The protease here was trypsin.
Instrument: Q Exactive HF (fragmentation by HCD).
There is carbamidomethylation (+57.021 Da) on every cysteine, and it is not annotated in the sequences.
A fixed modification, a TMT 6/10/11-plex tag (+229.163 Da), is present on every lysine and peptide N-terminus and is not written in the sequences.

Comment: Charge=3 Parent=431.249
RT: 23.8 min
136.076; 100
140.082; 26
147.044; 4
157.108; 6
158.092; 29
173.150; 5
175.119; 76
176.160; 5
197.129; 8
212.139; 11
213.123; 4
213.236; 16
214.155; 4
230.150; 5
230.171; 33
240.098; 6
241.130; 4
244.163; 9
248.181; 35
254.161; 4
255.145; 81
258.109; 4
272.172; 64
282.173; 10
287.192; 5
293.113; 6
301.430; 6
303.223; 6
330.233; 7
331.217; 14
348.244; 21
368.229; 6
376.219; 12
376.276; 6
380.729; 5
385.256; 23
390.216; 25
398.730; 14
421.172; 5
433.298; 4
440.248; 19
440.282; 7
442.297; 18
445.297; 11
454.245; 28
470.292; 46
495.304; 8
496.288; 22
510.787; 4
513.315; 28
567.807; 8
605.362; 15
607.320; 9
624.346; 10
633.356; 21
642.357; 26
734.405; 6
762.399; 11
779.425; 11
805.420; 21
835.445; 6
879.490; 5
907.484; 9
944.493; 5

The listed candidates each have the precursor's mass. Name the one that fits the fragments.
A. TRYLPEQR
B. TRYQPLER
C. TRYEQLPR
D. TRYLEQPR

Result: C, TRYEQLPR. Compare the matched b and y ions: 5 for A, 5 for B, 13 for C and 7 for D.

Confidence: confident
Ions assigned:
* 136.076 = Y immonium
* 255.145 = y2-NH3
* 175.119 = y1
* 272.172 = y2
* 470.292 = b2-NH3
* 230.171 = cleaved tag
* 158.092 = y1-NH3
* 513.315 = y4
* 454.245 = b5^2
* 642.357 = y5
* 390.216 = b4^2
* 385.256 = y3
* 496.288 = y4-NH3
* 633.356 = b3-NH3
* 805.420 = y6
* 331.217 = b1
* 762.399 = b4-NH3
* 779.425 = b4
* 624.346 = y5-H2O
* 907.484 = b5
* 244.163 = b2^2
* 495.304 = y4-H2O
* 368.229 = y3-NH3
* 240.098 = internal EQ-H2O
* 293.113 = internal YE
* 303.223 = a1
* 157.108 = y1-H2O
* 944.493 = y7-NH3
* 421.172 = internal YEQ
* 879.490 = a5
* 258.109 = internal EQ
* 510.787 = b6^2
* 254.161 = y2-H2O